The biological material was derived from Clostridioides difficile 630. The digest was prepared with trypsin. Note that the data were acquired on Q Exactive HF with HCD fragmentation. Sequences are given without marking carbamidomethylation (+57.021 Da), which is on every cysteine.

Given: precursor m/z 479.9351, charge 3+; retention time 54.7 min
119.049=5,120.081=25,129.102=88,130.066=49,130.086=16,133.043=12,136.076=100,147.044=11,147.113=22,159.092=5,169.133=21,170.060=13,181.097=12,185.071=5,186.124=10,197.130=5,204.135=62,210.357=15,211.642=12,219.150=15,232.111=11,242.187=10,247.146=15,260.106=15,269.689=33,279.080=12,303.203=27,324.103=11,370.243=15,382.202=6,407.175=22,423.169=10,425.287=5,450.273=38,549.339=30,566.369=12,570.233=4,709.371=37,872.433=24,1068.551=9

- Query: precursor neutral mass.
  1436.783 Da; that is (m/z − 1.00728) times 3.

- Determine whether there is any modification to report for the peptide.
  Modifications to report: none.

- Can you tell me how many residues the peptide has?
  12 residues.

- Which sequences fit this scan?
  IKQPVYCVFVGK
Posterior probability: 99%

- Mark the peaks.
  120.081 = imm. F | 129.102 = y1-H2O | 130.086 = y1-NH3 | 133.043 = imm. C(cam) | 136.076 = imm. Y | 147.113 = y1 | 169.133 = internal PV-CO | 186.124 = y2-H2O | 197.130 = internal PV | 204.135 = y2 | 219.150 = internal VF-CO | 232.111 = internal CV-CO | 242.187 = b2 | 247.146 = internal VF | 260.106 = internal CV | 303.203 = y3 | 324.103 = internal YC | 370.243 = b3 | 407.175 = internal CVF | 423.169 = internal VYC | 450.273 = y4 | 549.339 = y5 | 566.369 = b5 | 709.371 = y6 | 872.433 = y7 | 1068.551 = y9

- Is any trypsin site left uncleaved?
  1, namely after K2.

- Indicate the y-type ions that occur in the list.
  y1, y2, y3, y4, y5, y6, y7 and y9.

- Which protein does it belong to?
  Electron transfer flavoprotein subunit alpha (etfA4, Q18B32), residues 101 to 112.